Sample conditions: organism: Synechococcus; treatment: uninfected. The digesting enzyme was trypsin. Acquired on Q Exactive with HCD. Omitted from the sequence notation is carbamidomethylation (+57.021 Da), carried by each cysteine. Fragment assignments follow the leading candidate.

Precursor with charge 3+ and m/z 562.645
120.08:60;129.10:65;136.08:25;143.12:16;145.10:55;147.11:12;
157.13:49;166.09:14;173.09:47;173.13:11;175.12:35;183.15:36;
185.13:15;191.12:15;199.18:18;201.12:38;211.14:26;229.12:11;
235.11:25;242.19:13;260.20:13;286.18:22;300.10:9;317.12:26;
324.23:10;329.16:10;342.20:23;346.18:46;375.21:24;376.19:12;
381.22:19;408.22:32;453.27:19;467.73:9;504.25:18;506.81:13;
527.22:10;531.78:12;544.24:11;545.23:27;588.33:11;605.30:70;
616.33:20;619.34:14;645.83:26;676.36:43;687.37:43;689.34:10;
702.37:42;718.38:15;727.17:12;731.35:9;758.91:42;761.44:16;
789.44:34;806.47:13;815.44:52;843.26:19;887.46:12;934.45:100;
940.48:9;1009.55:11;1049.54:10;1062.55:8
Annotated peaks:
175.12  y1
376.19  y3
504.25  y4
605.30  y5
718.38  y6
815.44  y7
408.22  y7²⁺
1049.54  y9
185.13  b2
157.13  a2
324.23  int. IPL
453.27  int. PLLE
616.33  int. PLLEY
687.37  int. PLLEYA
136.08  immonium Y
Hits:
1) AIPLLEYAPITQNSR (secure, 99%)
Molecular formula: C76H124N20O23; Calculated mass: 1684.9148 Da; Explained intensity: 27%; Order not shown by the fragments: A1-I2, P3-E6, Y7-A8, N13-S14